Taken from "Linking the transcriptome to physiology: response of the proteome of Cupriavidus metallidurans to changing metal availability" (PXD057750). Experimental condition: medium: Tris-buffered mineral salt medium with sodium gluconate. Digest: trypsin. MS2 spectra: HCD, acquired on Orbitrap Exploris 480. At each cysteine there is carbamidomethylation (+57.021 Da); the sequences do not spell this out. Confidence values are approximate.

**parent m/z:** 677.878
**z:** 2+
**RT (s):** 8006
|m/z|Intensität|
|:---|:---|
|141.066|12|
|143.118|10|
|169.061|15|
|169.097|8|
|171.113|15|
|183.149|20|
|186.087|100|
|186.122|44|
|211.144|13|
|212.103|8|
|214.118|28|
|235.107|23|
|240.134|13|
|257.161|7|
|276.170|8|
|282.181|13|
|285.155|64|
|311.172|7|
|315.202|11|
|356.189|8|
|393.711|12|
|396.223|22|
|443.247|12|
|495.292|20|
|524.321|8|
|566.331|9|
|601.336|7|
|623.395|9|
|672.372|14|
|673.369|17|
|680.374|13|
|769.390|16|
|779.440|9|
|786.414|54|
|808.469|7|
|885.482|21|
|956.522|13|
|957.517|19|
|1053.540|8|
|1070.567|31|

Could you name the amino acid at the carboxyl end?
K (lysine).

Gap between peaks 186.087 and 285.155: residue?
Gap: 99.068 | Match: valine (V) | Residue mass: 99.068

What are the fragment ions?
315.202 (y3 +PAK), 673.369 (y6 +PNF), 957.517 (y9 +AVN), 186.087 (b2 +AN), 285.155 (b3 +V), 779.440 (b8), 169.061 (b2-NH3), 257.161 (a3), 311.172 (internal VNP)

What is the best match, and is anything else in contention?
1) ANVIAVNPNFPAK 99%

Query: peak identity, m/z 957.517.
m/z 957.517 is assigned as y9, that is, the last 9 residues (AVNPNFPAK), charge 1+.